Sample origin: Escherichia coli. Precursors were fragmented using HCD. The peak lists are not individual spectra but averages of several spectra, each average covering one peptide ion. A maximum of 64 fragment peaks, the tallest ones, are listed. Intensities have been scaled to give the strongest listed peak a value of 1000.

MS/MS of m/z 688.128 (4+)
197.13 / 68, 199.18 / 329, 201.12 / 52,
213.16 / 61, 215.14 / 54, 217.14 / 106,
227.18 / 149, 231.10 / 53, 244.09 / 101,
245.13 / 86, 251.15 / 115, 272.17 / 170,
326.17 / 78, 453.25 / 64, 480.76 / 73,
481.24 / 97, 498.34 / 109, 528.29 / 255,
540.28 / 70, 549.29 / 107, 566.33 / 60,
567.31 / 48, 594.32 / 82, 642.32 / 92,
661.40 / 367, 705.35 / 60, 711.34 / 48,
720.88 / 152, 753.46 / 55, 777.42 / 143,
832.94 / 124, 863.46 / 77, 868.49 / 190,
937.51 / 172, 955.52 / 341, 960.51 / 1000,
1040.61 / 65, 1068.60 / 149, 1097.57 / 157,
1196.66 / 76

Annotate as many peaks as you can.
internal LT-H2O (197.13); a2 (199.18); internal SL (201.12); internal LT (215.14); b2 (227.18); internal TE (231.10); internal QD (244.09); internal LH (251.15); y8++ (480.76); internal TELH (481.24); y4 (498.34); y9-H2O++ (540.28); y9++ (549.29); y5 (661.40); y12++ (720.88); b6 (753.46); y13++ (777.42); y14-NH3++ (832.94); y7 (863.46); b7 (868.49); b8-H2O (937.51); b8 (955.52); y8 (960.51); a9 (1040.61); b9 (1068.60); y9 (1097.57); b10 (1196.66)

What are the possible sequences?
LLLREQDSLQLTELHPSDYPLLR
P(correct): 0.99
Could also be: nothing close